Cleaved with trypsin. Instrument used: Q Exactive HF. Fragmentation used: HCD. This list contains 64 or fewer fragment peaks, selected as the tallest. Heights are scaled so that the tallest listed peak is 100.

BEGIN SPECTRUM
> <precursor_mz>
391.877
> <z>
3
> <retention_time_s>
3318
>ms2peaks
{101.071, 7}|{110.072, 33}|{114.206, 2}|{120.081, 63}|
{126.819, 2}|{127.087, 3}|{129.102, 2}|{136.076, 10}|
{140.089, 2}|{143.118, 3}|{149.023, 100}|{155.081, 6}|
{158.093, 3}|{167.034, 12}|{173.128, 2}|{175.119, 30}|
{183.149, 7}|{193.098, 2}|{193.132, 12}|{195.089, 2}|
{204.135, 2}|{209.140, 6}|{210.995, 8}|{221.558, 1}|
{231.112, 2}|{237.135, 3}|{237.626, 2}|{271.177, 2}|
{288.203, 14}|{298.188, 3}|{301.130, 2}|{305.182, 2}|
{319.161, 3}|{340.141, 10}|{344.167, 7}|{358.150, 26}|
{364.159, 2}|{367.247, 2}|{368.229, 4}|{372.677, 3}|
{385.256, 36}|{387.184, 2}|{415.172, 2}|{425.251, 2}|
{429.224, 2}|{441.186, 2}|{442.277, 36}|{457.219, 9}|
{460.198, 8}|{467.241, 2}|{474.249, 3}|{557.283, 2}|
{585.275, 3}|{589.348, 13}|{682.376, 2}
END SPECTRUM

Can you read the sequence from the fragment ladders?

The precursor has m/z 391.877 and charge 3+, which gives a neutral mass of 1172.609 Da.

The y ions, taken from the C-terminus, build up from water plus a proton (19.018):
y1 175.119: +156.101 = R
y2 288.203: +113.084 = L/I
y3 385.256: +97.053 = P
y4 442.277: +57.021 = G
y5 589.348: +147.071 = F
Step from the last y ion to MH+: 584.27 = an unassigned stretch

b ions read from the N-terminal end; the starting point is a proton (1.007):
b 358.150: +357.143 = an unassigned stretch
b 457.219: +99.069 = V
b 585.275: +128.056 = Q

The steps fix [357.143]VQFGPLR, where a mass stands for residues that they leave open. Read L as L or I.

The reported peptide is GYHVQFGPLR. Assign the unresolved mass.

GYH weighs 357.144, for the gap of 357.143.
Its calculated mass is 1172.609 Da, and the precursor gives 1172.609.

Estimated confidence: confident
Matched peaks: 175.119 -> y1+, 288.203 -> y2+, 385.256 -> y3+, 193.132 -> y3++, 442.277 -> y4+, 589.348 -> y5+, 358.150 -> b3+, 457.219 -> b4+, 585.275 -> b5+, 158.093 -> y1-NH3+, 271.177 -> y2-NH3+, 367.247 -> y3-H2O+, 368.229 -> y3-NH3+, 425.251 -> y4-NH3+, 340.141 -> b3-H2O+, 193.098 -> a2+, 429.224 -> a4+, 557.283 -> a5+, 127.087 -> internal GP-CO, 155.081 -> internal GP, 209.140 -> internal HV-CO, 237.135 -> internal HV, 301.130 -> internal YH, 101.071 -> imm Q, 110.072 -> imm H, 120.081 -> imm F, 136.076 -> imm Y